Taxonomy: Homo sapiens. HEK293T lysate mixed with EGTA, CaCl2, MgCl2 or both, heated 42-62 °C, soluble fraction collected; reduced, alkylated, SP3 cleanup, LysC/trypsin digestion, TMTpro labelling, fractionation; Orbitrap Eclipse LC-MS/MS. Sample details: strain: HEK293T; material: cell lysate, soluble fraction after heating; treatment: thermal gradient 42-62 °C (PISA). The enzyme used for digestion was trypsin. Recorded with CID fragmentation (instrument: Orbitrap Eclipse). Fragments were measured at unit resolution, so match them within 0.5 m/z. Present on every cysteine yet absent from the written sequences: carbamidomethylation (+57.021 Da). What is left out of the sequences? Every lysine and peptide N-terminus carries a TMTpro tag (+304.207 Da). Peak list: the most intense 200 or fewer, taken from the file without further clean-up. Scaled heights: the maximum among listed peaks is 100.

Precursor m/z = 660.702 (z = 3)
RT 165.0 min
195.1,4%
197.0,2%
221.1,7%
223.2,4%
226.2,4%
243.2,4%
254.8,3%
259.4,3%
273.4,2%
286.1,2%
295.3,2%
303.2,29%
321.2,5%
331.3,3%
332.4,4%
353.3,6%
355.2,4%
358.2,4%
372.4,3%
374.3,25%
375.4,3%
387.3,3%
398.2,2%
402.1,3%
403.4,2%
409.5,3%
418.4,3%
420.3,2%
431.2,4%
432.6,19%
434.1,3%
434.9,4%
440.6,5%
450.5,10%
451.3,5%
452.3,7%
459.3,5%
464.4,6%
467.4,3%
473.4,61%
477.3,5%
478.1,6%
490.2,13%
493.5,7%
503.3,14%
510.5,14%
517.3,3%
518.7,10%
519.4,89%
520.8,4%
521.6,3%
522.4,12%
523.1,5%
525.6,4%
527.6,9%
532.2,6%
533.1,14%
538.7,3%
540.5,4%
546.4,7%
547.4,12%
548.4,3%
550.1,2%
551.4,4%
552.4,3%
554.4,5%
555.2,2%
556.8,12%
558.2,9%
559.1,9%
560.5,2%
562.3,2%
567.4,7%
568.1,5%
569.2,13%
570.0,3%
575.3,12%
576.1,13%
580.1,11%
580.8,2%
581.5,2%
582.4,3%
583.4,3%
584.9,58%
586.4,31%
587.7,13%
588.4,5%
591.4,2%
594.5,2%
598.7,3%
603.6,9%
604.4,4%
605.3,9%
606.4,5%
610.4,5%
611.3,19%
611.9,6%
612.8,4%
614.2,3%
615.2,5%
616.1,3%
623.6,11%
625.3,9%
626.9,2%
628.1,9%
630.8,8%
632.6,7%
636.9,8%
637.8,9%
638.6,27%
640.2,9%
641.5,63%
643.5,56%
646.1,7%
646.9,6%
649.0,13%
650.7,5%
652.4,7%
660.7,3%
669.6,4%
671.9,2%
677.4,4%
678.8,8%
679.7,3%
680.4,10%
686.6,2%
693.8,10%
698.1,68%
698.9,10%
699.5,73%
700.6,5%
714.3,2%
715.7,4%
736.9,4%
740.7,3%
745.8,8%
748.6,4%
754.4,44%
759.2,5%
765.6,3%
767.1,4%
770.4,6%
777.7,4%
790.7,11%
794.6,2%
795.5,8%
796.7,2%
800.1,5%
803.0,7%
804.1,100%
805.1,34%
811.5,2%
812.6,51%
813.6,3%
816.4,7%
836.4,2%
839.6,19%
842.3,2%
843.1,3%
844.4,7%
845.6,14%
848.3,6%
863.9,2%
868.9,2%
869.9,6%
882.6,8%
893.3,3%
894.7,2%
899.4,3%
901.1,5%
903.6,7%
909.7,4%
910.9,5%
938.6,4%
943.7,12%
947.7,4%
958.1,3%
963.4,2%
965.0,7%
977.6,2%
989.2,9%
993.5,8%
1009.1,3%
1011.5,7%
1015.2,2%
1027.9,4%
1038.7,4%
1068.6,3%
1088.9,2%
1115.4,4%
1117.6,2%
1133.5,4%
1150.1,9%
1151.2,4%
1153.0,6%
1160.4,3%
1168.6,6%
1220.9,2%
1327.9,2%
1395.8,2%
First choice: DFIDNQMLLLVAQR
Confidence in the match: 99%
Mods: only the fixed ones
Elemental formula: C82[13C]7H147N21[15N]2O25S
Explained intensity: 42%
Cleavages seen: 11 of 13
From protein: Protein phosphatase Slingshot homolog 3 (SSH3, Q8TE77)
Observed mass: 1979.084 Da
Order taken from the database: N5-Q6, Q13-R14
Interpreted peaks: y2 (303.2), y3 (374.3), y3 isotope (375.4), b1 (420.3), y4 (473.4), b6 2+ (519.4), b2 (567.4), b7 2+ (584.9), y5 (586.4), b8 2+ (641.5), a3 (652.4), b3 (680.4), b9 2+ (698.1), y6 (699.5), y6 isotope (700.6), b10 2+ (754.4), b4 (795.5), b11 2+ (804.1), y7 (812.6), y7 isotope (813.6), b12 2+ (839.6), y8 (943.7), b7 (1168.6)